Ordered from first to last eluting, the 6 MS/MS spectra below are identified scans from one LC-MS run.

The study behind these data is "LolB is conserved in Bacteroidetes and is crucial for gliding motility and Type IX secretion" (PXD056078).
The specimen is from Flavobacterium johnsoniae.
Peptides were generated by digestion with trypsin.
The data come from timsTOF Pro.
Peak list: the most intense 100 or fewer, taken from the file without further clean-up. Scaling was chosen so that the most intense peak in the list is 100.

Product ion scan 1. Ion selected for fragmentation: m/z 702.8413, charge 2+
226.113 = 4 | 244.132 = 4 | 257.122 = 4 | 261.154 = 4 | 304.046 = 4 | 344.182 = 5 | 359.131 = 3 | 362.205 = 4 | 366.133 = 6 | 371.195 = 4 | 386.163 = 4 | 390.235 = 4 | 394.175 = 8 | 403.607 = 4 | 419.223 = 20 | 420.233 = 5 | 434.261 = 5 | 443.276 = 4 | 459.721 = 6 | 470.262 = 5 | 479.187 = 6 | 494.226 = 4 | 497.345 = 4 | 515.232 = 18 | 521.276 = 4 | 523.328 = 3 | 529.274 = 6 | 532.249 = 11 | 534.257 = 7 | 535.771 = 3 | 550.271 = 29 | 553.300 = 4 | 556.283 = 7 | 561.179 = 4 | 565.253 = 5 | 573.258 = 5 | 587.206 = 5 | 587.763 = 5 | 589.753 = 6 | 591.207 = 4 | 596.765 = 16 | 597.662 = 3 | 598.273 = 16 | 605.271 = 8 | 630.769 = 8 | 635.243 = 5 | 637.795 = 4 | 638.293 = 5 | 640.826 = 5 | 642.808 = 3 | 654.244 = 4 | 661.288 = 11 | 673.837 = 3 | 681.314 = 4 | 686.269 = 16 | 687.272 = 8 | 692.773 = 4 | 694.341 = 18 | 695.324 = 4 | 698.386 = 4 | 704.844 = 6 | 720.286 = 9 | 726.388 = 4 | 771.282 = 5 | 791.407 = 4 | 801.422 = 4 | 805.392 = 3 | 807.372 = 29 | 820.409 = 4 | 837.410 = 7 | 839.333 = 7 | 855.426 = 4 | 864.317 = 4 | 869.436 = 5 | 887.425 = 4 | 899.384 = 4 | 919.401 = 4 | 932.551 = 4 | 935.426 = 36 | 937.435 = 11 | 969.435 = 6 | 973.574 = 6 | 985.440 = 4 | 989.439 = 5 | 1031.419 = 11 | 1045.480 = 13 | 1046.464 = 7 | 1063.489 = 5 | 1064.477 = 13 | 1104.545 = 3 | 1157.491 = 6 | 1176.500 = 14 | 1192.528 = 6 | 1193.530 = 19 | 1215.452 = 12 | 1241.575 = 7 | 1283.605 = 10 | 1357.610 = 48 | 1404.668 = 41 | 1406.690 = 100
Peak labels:
261.15,y2
362.21,y3
419.22,y4
550.27,y5
807.37,y7
935.43,y8
1063.49,y9
532.25,y9(2+)
1192.53,y10
596.77,y10(2+)
470.26,b4
726.39,b6
855.43,b7
244.13,y2-17
661.29,y6-18
1045.48,y9-18
1046.46,y9-17
587.76,y10-18(2+)
637.80,y11-17(2+)
837.41,b7-18
969.44,b8-17
1241.58,b11-17
698.39,a6
694.34,prec-17(2+)
638.29,y11-17(2+) 13C
Sequences that fit:
  LVEQQQEMGTNK (prob. 0.99)
Molecular formula: C57H97N17O22S
Explained intensity: 30%
Cleavages seen: 9 of 11
Order not fixed by the main ion series: L1-V2, N11-K12

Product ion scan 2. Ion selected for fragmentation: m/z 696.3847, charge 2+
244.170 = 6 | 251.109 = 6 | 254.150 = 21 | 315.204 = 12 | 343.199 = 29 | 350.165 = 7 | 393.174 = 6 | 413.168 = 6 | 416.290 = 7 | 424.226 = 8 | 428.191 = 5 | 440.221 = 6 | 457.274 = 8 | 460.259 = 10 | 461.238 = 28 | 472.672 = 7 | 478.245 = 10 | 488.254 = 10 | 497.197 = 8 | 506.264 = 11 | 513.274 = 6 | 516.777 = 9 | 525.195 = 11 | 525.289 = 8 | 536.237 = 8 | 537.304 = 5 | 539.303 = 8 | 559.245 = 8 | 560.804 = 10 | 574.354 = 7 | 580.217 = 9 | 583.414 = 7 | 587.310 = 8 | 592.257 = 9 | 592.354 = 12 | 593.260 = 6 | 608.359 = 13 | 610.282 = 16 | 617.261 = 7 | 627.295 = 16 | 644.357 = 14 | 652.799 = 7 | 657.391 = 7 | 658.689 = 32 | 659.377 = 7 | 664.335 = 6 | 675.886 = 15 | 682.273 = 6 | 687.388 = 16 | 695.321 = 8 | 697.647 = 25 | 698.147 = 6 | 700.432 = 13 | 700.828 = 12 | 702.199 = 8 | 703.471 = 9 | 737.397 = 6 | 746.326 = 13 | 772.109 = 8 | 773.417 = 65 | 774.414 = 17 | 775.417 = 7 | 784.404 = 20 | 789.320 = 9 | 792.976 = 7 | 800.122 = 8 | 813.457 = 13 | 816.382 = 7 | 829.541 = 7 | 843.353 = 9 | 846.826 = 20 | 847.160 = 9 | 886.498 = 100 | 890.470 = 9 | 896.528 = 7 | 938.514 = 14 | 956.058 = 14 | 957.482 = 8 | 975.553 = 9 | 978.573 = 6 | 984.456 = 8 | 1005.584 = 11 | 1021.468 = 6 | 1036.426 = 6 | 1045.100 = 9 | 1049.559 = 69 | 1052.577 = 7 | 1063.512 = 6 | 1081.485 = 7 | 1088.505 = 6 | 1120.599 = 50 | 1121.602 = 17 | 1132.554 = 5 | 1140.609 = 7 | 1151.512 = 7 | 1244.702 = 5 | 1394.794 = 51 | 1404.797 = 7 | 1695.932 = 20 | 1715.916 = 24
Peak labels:
416.29,y4
659.38,y6
773.42,y7
886.50,y8
1049.56,y9
525.29,y9(2+)
1120.60,y10
560.80,y10(2+)
343.20,b4
506.26,b5
1132.55,b11
516.78,y9-17(2+)
254.15,b3-18
488.25,b5-18
244.17,a3
315.20,a4
687.39,prec-18(2+)
774.41,y7 13C
775.42,y7 13C2
1121.60,y10 13C
Sequences that fit:
  ASIAYLNNEGVIK (prob. 0.99)
Molecular formula: C62H102N16O20
Explained intensity: 37%
Cleavages seen: 7 of 12
Order not fixed by the main ion series: A1-I3, N8-E9, G10-V11, I12-K13

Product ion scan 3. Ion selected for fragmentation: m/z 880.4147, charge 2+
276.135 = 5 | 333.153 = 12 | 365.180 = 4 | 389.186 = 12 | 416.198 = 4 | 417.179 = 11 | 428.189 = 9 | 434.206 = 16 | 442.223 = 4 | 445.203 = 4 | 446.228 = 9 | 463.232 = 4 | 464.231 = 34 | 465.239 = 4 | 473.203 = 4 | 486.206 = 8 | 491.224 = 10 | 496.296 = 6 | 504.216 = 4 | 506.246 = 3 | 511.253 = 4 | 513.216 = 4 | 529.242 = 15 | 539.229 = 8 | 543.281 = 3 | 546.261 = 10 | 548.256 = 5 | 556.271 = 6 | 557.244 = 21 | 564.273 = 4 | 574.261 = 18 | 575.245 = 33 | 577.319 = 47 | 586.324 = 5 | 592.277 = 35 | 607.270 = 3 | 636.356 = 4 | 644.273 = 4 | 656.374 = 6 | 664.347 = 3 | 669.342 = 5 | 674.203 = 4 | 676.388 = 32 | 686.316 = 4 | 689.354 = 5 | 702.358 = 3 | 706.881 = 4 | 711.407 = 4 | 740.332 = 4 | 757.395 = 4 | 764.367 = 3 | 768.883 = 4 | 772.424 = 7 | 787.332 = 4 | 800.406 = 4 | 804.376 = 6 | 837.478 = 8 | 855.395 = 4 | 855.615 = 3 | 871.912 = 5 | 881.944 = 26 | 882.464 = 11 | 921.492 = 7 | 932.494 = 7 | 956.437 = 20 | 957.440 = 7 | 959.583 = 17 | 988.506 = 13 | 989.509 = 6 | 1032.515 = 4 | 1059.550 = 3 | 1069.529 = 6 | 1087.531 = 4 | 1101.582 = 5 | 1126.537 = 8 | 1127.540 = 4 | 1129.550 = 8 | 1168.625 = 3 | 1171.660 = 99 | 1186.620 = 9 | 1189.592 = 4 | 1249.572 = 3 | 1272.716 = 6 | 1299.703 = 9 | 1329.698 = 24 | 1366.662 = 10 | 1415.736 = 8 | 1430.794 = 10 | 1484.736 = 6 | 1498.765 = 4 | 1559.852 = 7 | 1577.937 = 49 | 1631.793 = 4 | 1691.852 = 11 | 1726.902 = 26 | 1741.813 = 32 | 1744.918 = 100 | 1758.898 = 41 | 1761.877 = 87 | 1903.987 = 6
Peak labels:
669.34,y5
855.40,y7
956.44,y8
1069.53,y9
1126.54,y10
686.32,y13(2+)
1484.74,y14
389.19,b3
804.38,b8
428.19,b4-18
486.21,b5-17
787.33,b8-17
871.91,prec-17(2+)
957.44,y8 13C
1127.54,y10 13C
Sequences that fit:
  QM[+15.9949]LGGMGITGEYSIMR (prob. 0.85)
  none of these (prob. 0.15)
Molecular formula: C73H122N20O24S3
Explained intensity: 9%
Cleavages seen: 7 of 15
Order not fixed by the main ion series: Q1-M2, G4-M6, G10-E11, Y12-R16

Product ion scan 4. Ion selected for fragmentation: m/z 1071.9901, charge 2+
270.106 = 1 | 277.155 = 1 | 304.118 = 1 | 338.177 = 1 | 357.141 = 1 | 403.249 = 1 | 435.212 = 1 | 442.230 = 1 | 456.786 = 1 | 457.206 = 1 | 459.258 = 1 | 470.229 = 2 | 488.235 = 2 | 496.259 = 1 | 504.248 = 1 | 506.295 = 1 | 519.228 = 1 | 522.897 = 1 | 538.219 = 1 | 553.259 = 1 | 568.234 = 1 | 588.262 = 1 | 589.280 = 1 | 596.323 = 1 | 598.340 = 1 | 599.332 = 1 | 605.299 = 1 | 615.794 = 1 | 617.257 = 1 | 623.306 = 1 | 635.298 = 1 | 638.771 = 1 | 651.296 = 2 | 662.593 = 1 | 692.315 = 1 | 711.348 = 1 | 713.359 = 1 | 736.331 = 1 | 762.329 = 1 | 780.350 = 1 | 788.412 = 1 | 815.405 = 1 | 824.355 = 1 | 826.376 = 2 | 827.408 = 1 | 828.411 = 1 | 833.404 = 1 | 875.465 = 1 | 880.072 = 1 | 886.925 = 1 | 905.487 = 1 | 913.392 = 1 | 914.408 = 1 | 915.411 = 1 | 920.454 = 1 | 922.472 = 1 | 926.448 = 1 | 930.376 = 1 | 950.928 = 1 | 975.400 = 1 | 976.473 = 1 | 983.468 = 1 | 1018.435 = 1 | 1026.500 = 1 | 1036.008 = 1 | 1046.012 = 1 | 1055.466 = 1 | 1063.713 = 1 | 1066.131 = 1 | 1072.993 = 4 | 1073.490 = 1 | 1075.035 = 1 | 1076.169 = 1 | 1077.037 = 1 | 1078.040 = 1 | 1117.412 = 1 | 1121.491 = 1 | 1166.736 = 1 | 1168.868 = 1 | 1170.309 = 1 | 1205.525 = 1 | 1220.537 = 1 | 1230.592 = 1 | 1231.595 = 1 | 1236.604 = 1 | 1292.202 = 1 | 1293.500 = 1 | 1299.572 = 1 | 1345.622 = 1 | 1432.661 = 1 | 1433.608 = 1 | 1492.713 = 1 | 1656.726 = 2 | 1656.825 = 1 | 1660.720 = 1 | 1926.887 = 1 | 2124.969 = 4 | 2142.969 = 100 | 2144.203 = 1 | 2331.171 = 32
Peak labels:
596.32,y5
711.35,y6
826.38,y7
1026.50,y9
615.79,y11(2+)
1926.89,y17
488.24,b5
651.30,b6
913.39,b8
357.14,b4-18
780.35,b7-18
1299.57,b12-18
2142.97,prec
Sequences that fit:
  SESALYFDGFTVDDHGNIR (prob. 0.90)
Molecular formula: C94H135N25O33
Explained intensity: 61%
Cleavages seen: 8 of 18
Order not fixed by the main ion series: S1-E2, S3-L5, F7-D8, G9-F10, T11-V12, H15-R19

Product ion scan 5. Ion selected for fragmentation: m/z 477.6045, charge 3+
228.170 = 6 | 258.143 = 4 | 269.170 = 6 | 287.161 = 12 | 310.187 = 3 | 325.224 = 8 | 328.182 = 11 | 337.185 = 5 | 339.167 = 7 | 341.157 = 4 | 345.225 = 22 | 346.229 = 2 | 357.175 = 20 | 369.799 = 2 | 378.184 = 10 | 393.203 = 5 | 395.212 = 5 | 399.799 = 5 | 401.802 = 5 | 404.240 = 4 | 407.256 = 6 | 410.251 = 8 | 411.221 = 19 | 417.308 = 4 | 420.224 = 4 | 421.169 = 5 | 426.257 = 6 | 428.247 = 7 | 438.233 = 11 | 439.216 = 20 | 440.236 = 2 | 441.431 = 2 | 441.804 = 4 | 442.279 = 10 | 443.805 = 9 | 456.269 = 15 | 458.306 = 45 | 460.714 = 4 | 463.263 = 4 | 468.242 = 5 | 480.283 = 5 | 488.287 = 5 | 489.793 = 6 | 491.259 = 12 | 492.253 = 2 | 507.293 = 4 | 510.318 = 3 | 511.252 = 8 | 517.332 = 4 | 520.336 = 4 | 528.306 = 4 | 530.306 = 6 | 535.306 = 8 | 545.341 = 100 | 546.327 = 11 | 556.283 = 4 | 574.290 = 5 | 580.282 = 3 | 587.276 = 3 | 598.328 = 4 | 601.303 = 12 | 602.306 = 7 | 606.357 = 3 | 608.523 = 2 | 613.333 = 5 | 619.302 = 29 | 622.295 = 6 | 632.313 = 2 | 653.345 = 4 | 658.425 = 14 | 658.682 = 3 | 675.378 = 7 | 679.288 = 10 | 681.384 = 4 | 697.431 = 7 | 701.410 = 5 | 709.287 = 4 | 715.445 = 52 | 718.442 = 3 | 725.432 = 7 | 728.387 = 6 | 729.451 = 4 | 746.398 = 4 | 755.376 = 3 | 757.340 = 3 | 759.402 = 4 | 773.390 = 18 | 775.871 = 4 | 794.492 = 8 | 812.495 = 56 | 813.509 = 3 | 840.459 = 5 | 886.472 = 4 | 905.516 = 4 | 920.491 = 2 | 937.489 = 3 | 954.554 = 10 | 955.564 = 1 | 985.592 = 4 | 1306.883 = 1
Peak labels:
345.23,y3
458.31,y4
545.34,y5
658.43,y6
715.45,y7
812.50,y8
488.29,y9(2+)
357.18,b3
619.30,b5
773.39,b7
886.47,b8
528.31,y5-17
697.43,y7-18
794.49,y8-18
339.17,b3-18
438.23,b4-18
439.22,b4-17
601.30,b5-18
755.38,b7-18
258.14,internal GLS
346.23,y3 13C
602.31,b5-18 13C
Sequences that fit:
  QLDVYPGLSLGLR (prob. 0.99)
Molecular formula: C65H107N17O19
Explained intensity: 52%
Cleavages seen: 8 of 12
Order not fixed by the main ion series: Q1-D3, G11-R13

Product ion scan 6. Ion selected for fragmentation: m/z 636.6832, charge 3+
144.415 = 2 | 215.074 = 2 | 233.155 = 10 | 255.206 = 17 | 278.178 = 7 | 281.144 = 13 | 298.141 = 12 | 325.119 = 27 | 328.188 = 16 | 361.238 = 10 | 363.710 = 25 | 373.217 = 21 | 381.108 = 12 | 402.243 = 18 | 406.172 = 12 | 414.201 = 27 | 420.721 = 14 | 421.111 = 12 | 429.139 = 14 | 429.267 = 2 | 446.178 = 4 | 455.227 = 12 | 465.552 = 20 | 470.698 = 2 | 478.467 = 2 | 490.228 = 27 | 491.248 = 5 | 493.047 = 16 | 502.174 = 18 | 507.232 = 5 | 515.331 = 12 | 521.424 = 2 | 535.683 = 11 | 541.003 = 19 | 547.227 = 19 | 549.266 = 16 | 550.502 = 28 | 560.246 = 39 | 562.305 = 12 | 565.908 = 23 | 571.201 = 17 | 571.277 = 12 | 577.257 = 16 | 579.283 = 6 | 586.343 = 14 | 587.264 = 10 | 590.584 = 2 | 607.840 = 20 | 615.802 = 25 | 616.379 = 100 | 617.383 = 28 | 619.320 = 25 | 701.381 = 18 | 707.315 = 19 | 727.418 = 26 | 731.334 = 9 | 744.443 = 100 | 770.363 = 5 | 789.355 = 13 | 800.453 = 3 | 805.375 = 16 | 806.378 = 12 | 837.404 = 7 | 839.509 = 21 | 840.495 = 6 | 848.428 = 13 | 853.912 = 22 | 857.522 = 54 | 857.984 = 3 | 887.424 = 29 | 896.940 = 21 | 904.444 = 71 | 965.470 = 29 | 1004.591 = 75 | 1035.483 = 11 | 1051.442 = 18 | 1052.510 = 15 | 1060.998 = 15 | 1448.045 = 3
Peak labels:
402.24,y3
515.33,y4
616.38,y5
744.44,y6
857.52,y7
429.27,y7(2+)
1004.59,y8
328.19,b3
491.25,b4
805.38,b7
904.44,b8
727.42,y6-17
839.51,y7-18
840.50,y7-17
887.42,b8-17
414.20,internal ANEV
490.23,internal NEVF
617.38,y5 13C
806.38,b7 13C
Sequences that fit:
  LDVYANEVFIQTLINR (prob. 0.99)
Molecular formula: C87H138N22O26
Explained intensity: 44%
Cleavages seen: 9 of 15
Order not fixed by the main ion series: L1-V3, A5-E7, I14-R16